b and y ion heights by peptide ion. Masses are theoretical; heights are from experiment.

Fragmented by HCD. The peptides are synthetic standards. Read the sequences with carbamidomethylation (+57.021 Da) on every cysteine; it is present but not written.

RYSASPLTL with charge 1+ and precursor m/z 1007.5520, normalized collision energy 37
pico m/z 233.1496, int. 1000 "y2"
pico m/z 407.2037, int. 609 "b3"
pico m/z 443.2864, int. 792 "y4"
pico m/z 565.2729, int. 887 "b5"
pico m/z 876.4574, int. 898 "b8"

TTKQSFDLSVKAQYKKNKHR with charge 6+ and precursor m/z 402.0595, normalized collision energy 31
pico m/z 156.5926, int. 70 "y2^2"
pico m/z 175.1190, int. 606 "y1"
pico m/z 203.1026, int. 52 "b2"
pico m/z 277.6615, int. 45 "y4^2"
pico m/z 312.1779, int. 317 "y2"
pico m/z 325.1945, int. 9 "y7^3"
pico m/z 331.1976, int. 17 "b3"
pico m/z 341.7090, int. 155 "y5^2"
pico m/z 391.5598, int. 47 "y9^3"
pico m/z 404.6954, int. 21 "b7^2"
pico m/z 405.7565, int. 112 "y6^2"
pico m/z 434.2581, int. 498 "y10^3"
pico m/z 436.2382, int. 17 "b12^3"
pico m/z 440.2728, int. 159 "y3"
pico m/z 459.2562, int. 30 "b4"
pico m/z 467.2809, int. 244 "y11^3"
pico m/z 487.2881, int. 195 "y7^2"
pico m/z 496.2916, int. 1000 "y12^3"
pico m/z 533.9863, int. 312 "y13^3"
pico m/z 546.2882, int. 32 "b5"
pico m/z 551.3174, int. 132 "y8^2"
pico m/z 554.3157, int. 376 "y4"
pico m/z 572.3286, int. 292 "y14^3"
pico m/z 586.8360, int. 932 "y9^2"
pico m/z 621.3514, int. 50 "y15^3"
pico m/z 650.3621, int. 14 "y16^3"
pico m/z 650.8835, int. 875 "y10^2"
pico m/z 682.4107, int. 282 "y5"
pico m/z 700.4177, int. 142 "y11^2"
pico m/z 743.9337, int. 275 "y12^2"
pico m/z 800.4757, int. 21 "y13^2"
pico m/z 808.3835, int. 24 "b7"
pico m/z 810.5057, int. 83 "y6"
pico m/z 857.9892, int. 15 "y14^2"
pico m/z 973.5690, int. 84 "y7"
pico m/z 1101.6276, int. 33 "y8"
pico m/z 1172.6647, int. 33 "y9"

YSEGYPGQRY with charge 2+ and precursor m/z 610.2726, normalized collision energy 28
pico m/z 182.0812, int. 5 "y1"
pico m/z 251.1026, int. 135 "b2"
pico m/z 310.6612, int. 91 "y5^2"
pico m/z 338.1823, int. 19 "y2"
pico m/z 380.1452, int. 18 "b3"
pico m/z 392.1928, int. 13 "y6^2"
pico m/z 437.1667, int. 109 "b4"
pico m/z 466.2408, int. 9 "y3"
pico m/z 485.2249, int. 8 "y8^2"
pico m/z 519.7356, int. 9 "b9^2"
pico m/z 523.2623, int. 57 "y4"
pico m/z 528.7409, int. 9 "y9^2"
pico m/z 600.2300, int. 32 "b5"
pico m/z 620.3151, int. 1000 "y5"
pico m/z 697.2828, int. 3 "b6"
pico m/z 783.3784, int. 62 "y6"
pico m/z 840.3999, int. 196 "y7"
pico m/z 969.4424, int. 143 "y8"
pico m/z 1038.4640, int. 13 "b9"
pico m/z 1056.4745, int. 100 "y9"

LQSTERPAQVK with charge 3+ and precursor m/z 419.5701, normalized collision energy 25
pico m/z 147.1128, int. 34 "y1"
pico m/z 242.1499, int. 105 "b2"
pico m/z 246.1812, int. 18 "y2"
pico m/z 349.7190, int. 9 "y6^2"
pico m/z 414.2403, int. 52 "y7^2"
pico m/z 464.7642, int. 40 "y8^2"
pico m/z 508.2802, int. 1000 "y9^2"
pico m/z 542.3297, int. 18 "y5"
pico m/z 572.3094, int. 404 "y10^2"

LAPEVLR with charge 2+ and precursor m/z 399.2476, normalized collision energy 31
pico m/z 175.1190, int. 70 "y1"
pico m/z 185.1284, int. 118 "b2"
pico m/z 282.1812, int. 14 "b3"
pico m/z 288.2030, int. 31 "y2"
pico m/z 307.1870, int. 1000 "y5^2"
pico m/z 342.7056, int. 12 "y6^2"
pico m/z 387.2714, int. 246 "y3"
pico m/z 516.3140, int. 325 "y4"
pico m/z 613.3668, int. 540 "y5"
pico m/z 684.4039, int. 47 "y6"